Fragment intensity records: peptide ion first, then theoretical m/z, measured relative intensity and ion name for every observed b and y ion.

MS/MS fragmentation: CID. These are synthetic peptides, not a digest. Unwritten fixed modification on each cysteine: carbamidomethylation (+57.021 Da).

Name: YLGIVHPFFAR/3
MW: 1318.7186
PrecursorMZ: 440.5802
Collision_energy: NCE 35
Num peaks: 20
175.119 1 y1
246.156 1 y2
277.155 95 b2
319.176 24 y5++
334.176 8 b3
342.197 1 b6++
387.706 8 y6++
390.724 1 b7++
393.224 1 y3
447.260 1 b4
493.782 11 y8++
522.293 999 y9++
537.792 1 b9++
540.293 1 y4
546.329 1 b5
578.835 67 y10++
637.346 30 y5
683.388 6 b6
774.405 3 y6
873.473 1 y7

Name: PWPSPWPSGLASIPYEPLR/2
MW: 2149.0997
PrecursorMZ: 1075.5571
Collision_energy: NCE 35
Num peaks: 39
381.192 6 b3
385.256 35 y3
468.224 44 b4
514.298 10 y4
523.287 6 y9++
565.277 13 b5
608.340 16 y11++
677.362 7 y5
700.383 43 y13++
751.356 39 b6
774.414 405 y6
793.422 22 y14++
841.949 172 y15++
848.409 16 b7
885.465 38 y16++
887.499 68 y7
933.991 999 y17++
935.441 41 b8
974.531 74 y8
992.462 57 b9
1027.031 129 y18++
1045.568 74 y9
1105.547 15 b10
1158.652 14 y10
1176.584 28 b11
1215.673 30 y11
1263.616 19 b12
1302.705 23 y12
1376.700 99 b13
1399.758 328 y13
1473.753 4 b14
1585.837 16 y14
1636.816 14 b15
1682.890 153 y15
1765.858 29 b16
1769.922 22 y16
1862.911 6 b17
1866.975 109 y17
1975.995 20 b18

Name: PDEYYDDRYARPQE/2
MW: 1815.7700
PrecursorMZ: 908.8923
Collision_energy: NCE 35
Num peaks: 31
276.119 1 y2
342.130 18 b3
373.172 39 y3
460.241 147 y7++
505.193 34 b4
517.754 155 y8++
529.273 21 y4
575.268 17 y9++
600.310 33 y5
609.241 4 b9++
656.799 20 y10++
668.256 14 b5
722.810 109 b11++
738.331 282 y11++
763.373 77 y6
771.336 7 b12++
783.283 87 b6
802.852 999 y12++
835.366 83 b13++
860.366 46 y13++
898.310 26 b7
919.474 86 y7
1034.501 83 y8
1054.411 20 b8
1149.528 5 y9
1217.475 8 b9
1288.512 16 b10
1312.592 2 y10
1444.613 17 b11
1541.666 1 b12
1669.724 1 b13

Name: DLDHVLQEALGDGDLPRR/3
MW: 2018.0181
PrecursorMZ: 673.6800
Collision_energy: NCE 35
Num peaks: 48
214.640 27 y3++
229.118 21 b2
241.106 2 b4++
271.182 604 y4++
331.220 8 y2
344.145 11 b3
347.182 1 b6++
357.206 346 y6++
411.211 60 b7++
414.720 20 y7++
428.273 47 y3
443.230 26 y8++
475.733 15 b8++
481.204 156 b4
499.773 21 y9++
511.251 27 b9++
535.291 150 y10++
541.357 147 y4
567.793 17 b10++
580.273 214 b5
599.812 69 y11++
653.817 53 b12++
656.384 131 y5
663.842 178 y12++
682.328 7 b13++
693.357 78 b6
713.405 114 y6
720.384 999 y13++
769.918 509 y14++
796.384 12 b15++
821.415 34 b7
828.432 9 y7
844.910 14 b16++
885.454 11 y8
922.961 59 b17++
950.458 51 b8
952.503 7 y17++
998.538 22 y9
1021.495 36 b9
1069.575 3 y10
1134.579 22 b10
1191.600 11 b11
1198.617 1 y11
1306.627 102 b12
1326.676 1 y12
1363.649 7 b13
1478.676 119 b14
1591.760 5 b15

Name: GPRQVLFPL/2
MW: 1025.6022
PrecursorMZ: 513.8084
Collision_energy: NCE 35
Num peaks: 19
155.081 1 b2
220.124 1 b4++
229.155 672 y2
311.183 4 b3
326.200 3 b6++
376.223 200 y3
399.735 36 b7++
436.771 1 y7++
439.241 6 b4
448.261 203 b8++
485.298 12 y8++
489.307 9 y4
538.310 26 b5
588.376 2 y5
651.394 218 b6
716.434 2 y6
798.462 999 b7
872.535 1 y7
895.515 3 b8

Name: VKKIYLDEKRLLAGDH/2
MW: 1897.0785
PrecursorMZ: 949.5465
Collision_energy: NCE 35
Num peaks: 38
271.104 1 y2
328.125 10 y3
356.266 7 b3
399.162 27 y4
455.267 1 y8++
469.350 19 b4
495.287 1 b8++
512.246 10 y5
519.788 3 y9++
559.334 2 b9++
625.330 13 y6
632.413 16 b5
715.375 4 y12++
745.497 23 b6
750.469 32 b12++
771.917 12 y13++
781.432 41 y7
785.988 38 b13++
814.498 22 b14++
835.965 64 y14++
860.524 85 b7
872.012 999 b15++
900.012 13 y15++
909.526 65 y8
989.567 39 b8
1038.569 62 y9
1117.662 34 b9
1153.596 33 y10
1266.680 28 y11
1273.763 23 b10
1386.847 18 b11
1429.743 42 y12
1499.931 47 b12
1542.828 19 y13
1570.968 34 b13
1627.989 5 b14
1670.922 3 y14
1743.016 39 b15

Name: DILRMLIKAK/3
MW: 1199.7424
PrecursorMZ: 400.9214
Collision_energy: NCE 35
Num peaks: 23
147.113 39 y1
218.150 25 y2
229.118 112 b2
230.168 29 y4++
249.655 10 b4++
315.176 28 b5++
342.202 31 b3
346.245 41 y3
352.230 15 y6++
371.718 72 b6++
428.260 9 b7++
430.281 101 y7++
459.329 149 y4
486.823 999 y8++
492.307 20 b8++
498.303 42 b4
527.826 44 b9++
543.365 33 y9++
572.413 88 y5
629.344 50 b5
703.453 13 y6
742.428 21 b6
855.512 8 b7

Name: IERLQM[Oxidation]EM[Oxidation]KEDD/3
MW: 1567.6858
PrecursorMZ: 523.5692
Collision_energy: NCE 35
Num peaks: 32
200.121 5 b3++
243.134 125 b2
249.072 79 y2
256.663 7 b4++
320.692 99 b5++
327.126 9 y5++
378.114 9 y3
391.647 15 y6++
394.210 130 b6++
399.235 73 b3
458.731 98 b7++
465.165 107 y7++
506.209 173 y4
512.319 361 b4
529.194 10 y8++
532.249 45 b8++
585.736 33 y9++
596.297 67 b9++
640.378 170 b5
653.245 165 y5
660.818 363 b10++
663.787 960 y10++
718.331 999 b11++
728.308 571 y11++
782.287 115 y6
787.413 27 b6
916.456 11 b7
929.323 86 y7
1057.381 2 y8
1063.491 10 b8
1170.465 1 y9
1191.586 1 b9

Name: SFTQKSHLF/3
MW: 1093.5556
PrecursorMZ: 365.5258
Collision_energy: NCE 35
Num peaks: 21
166.086 96 y1
235.108 99 b2
252.134 19 y4++
279.170 34 y2
316.182 20 y5++
336.155 16 b3
340.174 30 b6++
380.211 8 y6++
408.704 39 b7++
416.229 5 y3
430.735 999 y7++
464.214 43 b4
465.246 129 b8++
503.261 25 y4
504.269 165 y8++
592.309 1 b5
631.356 26 y5
679.341 1 b6
759.415 1 y6
816.400 1 b7
860.462 1 y7

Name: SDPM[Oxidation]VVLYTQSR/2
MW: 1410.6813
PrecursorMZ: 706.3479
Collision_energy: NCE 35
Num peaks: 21
262.151 30 y2
300.119 2 b3
390.210 43 y3
447.154 13 b4
483.274 2 y8++
491.257 145 y4
546.223 137 b5
605.318 999 y10++
645.291 168 b6
654.321 217 y5
662.832 2 y11++
758.375 184 b7
767.405 237 y6
866.473 212 y7
921.439 140 b8
965.541 33 y8
1022.486 46 b9
1112.577 4 y9
1150.545 30 b10
1209.630 5 y10
1237.577 12 b11

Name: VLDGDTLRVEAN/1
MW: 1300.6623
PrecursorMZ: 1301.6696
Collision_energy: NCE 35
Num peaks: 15
432.209 1 y4
500.235 2 b5
588.310 4 y5
601.283 6 b6
701.394 20 y6
714.367 10 b7
802.442 444 y7
870.468 76 b8
917.469 9 y8
969.536 35 b9
974.490 999 y9
1089.517 62 y10
1098.579 312 b10
1169.616 211 b11
1202.601 4 y11

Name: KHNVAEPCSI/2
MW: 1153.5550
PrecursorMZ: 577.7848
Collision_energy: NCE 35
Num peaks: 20
219.134 41 y2
266.161 43 b2
340.180 1 b6++
379.165 49 y3
380.204 29 b3
388.706 25 b7++
468.721 144 b8++
476.217 985 y4
479.272 142 b4
512.237 420 b9++
550.310 172 b5
605.260 71 y5
676.297 78 y6
679.352 999 b6
775.365 33 y7
776.405 30 b7
889.408 58 y8
936.436 117 b8
1023.468 12 b9
1026.467 10 y9